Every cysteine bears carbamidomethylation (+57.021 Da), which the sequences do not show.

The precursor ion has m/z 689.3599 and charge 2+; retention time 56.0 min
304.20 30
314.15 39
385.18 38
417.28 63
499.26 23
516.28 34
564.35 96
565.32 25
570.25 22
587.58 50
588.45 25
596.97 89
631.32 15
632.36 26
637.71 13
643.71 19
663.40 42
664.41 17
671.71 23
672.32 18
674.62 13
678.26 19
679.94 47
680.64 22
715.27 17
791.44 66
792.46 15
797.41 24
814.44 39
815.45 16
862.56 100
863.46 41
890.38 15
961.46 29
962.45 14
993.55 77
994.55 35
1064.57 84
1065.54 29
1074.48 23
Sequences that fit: {"NAQAMAQVFIER": "99%"}
Elemental formula: C59H96N18O18S
Theoretical neutral mass: 1376.6871 Da
Share of listed intensity explained: 82%
Backbone bonds with an ion: 10 of 11
Neutral mass: 1376.705 Da
Labelled peaks:
| m/z | ion |
|---|---|
| 304.20 | y2 +ER |
| 417.28 | y3 +I |
| 564.35 | y4 +F |
| 663.40 | y5 +V |
| 791.44 | y6 +Q |
| 862.56 | y7 +A |
| 993.55 | y8 +M |
| 1064.57 | y9 +A |
| 596.97 | y10++ +Q |
| 632.36 | y11++ +A |
| 314.15 | b3 +NAQ |
| 385.18 | b4 +A |
| 516.28 | b5 +M |
| 715.27 | b7 +AQ |
| 814.44 | b8 +V |
| 961.46 | b9 +F |
| 1074.48 | b10 +I |
| 499.26 | b5-NH3 |
| 570.25 | b6-NH3 |
| 797.41 | b8-NH3 |
| 680.64 | precursor-H2O++ |
| 565.32 | y4 isotope |
| 664.41 | y5 isotope |
| 792.46 | y6 isotope |
| 815.45 | b8 isotope |
| 863.46 | y7 isotope |
| 962.45 | b9 isotope |
| 994.55 | y8 isotope |
| 1065.54 | y9 isotope |

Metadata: Cells washed in phosphate buffer, sonicated, proteins precipitated with 2D Clean-Up kit, resuspended in urea buffer; label-free LC-MS/MS on Orbitrap Fusion. Protease: trypsin. Fragment spectra were generated by CID and measured on Orbitrap Fusion. Low-resolution MS/MS; allow 0.5 m/z on fragment masses.